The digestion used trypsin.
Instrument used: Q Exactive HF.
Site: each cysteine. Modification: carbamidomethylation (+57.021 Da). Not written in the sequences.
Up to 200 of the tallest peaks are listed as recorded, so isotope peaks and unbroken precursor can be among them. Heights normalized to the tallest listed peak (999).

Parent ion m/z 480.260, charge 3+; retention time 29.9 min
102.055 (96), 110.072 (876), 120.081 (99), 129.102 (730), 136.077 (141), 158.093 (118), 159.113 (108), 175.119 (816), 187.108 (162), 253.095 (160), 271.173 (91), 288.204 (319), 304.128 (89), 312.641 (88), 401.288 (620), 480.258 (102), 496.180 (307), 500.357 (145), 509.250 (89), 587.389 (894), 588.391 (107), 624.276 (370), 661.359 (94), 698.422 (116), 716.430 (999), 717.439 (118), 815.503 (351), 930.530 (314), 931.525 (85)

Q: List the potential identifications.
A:
* KGADHDVESVLLR, 99%

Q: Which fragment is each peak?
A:
mz,ion
716.430,y6
587.389,y5
110.072,Imm-H
175.119,y1
401.288,y3
624.276,b6
815.503,y7
288.204,y2
930.530,y8
187.108,internal-SV
253.095,internal-DH
500.357,y4
717.439,y6 13C
158.093,y1-NH3
698.422,y6-H2O
159.113,internal-SV-CO
588.391,y5 13C
480.258,precursor^3+
120.081,b3-H2O^2+
102.055,Imm-E
509.250,b5
304.128,b6-NH3^2+
312.641,b6^2+

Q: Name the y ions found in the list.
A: y1, y2, y3, y4, y5, y6, y7 and y8.

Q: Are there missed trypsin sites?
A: 1: after K1.

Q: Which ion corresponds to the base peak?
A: What appears at m/z 716.430 is y6, namely the last 6 residues (ESVLLR), charge 1+.

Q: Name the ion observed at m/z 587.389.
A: mz=587.389; ion=y5; description=the last 5 residues (SVLLR), charge 1+